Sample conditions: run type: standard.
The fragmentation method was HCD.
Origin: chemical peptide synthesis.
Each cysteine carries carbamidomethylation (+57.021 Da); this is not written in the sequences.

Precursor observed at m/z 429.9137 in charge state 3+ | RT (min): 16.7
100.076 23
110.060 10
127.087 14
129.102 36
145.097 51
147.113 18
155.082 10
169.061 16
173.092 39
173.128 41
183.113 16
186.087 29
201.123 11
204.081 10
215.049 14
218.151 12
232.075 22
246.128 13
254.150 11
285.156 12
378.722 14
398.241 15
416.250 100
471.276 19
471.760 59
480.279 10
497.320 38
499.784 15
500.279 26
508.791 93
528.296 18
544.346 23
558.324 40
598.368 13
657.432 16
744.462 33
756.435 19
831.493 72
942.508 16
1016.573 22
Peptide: ATVGQSSLKPTAK (almost certain)
Mods: none; Theoretical neutral mass: 1286.7194 Da; Precursor mass error: -0.1 ppm; Observed mass: 1286.719 Da; Stretches of unproven order: A1-T2, P10-T11
Explained peaks:
147.113,y(1)
218.151,y(2)
416.250,y(4)
544.346,y(5)
657.432,y(6)
744.462,y(7)
831.493,y(8)
480.279,y(9)++
1016.573,y(10)
508.791,y(10)++
558.324,y(11)++
173.092,b(2)
129.102,y(1)-H2O
201.123,y(2)-NH3
398.241,y(4)-H2O
471.276,y(9)-H2O++
499.784,y(10)-H2O++
500.279,y(10)-NH3++
155.082,b(2)-H2O
254.150,b(3)-H2O
145.097,a(2)
186.087,int GQ
285.156,int VGQ